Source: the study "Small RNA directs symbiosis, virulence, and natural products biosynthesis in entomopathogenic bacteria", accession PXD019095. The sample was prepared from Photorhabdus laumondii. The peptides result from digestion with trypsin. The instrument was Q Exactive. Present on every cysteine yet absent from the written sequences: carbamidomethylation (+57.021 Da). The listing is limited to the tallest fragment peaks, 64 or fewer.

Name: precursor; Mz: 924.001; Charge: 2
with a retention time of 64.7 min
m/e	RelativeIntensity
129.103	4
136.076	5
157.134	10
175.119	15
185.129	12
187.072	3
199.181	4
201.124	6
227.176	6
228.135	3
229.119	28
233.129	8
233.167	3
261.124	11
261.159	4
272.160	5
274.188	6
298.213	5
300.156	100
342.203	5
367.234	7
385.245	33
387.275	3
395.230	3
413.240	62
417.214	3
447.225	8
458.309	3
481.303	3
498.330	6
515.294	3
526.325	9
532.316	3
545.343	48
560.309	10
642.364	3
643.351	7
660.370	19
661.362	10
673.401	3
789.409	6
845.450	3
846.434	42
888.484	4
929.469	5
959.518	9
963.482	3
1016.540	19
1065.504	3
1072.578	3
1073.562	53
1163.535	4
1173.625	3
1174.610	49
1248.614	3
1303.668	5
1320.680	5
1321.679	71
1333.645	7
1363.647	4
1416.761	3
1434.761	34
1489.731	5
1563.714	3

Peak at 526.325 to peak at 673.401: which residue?
Observed difference: 147.076. Matching residue: phenylalanine (F). Residue mass: 147.068.

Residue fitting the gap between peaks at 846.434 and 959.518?
Between the peaks lies a gap of 113.084, matching leucine or isoleucine (L/I), for which the residue mass is 113.084.

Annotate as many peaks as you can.
* 300.16 = b(3)
* 1321.68 = y(13)
* 413.24 = b(4)
* 1073.56 = y(11)
* 1174.61 = y(12)
* 545.34 = y(5)
* 846.43 = y(8)
* 1434.76 = y(14)
* 385.25 = a(4)
* 229.12 = b(2)
* 1016.54 = y(10)
* 660.37 = y(6)
* 175.12 = y(1)
* 185.13 = int AI
* 157.13 = int AI-CO
* 661.36 = y(6) iso1
* 526.33 = b(5)
* 959.52 = y(9)
* 498.33 = a(5)
* 201.12 = a(2)
* 227.18 = int II
* 274.19 = y(2)
* 789.41 = y(7)
* 1303.67 = y(13)-H2O
* 272.16 = a(3)
* 298.21 = int AII
* 261.16 = int IF
* 199.18 = int II-CO
* 888.48 = b(9)
* 187.07 = int DA
* 458.31 = y(4)
* 228.14 = int GGI
* 673.40 = b(6)
* 642.36 = y(6)-H2O
* 387.28 = y(3)
* 395.23 = b(4)-H2O
* 233.17 = int IF-CO
* 1416.76 = y(14)-H2O

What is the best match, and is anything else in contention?
LDAIIFTGGIGEN[+0.9840]SALVR
P(correct): 99%
Other candidates: none in contention

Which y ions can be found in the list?
y1, y2, y3, y4, y5, y6, y7, y8, y9, y10, y11, y12, y13 and y14.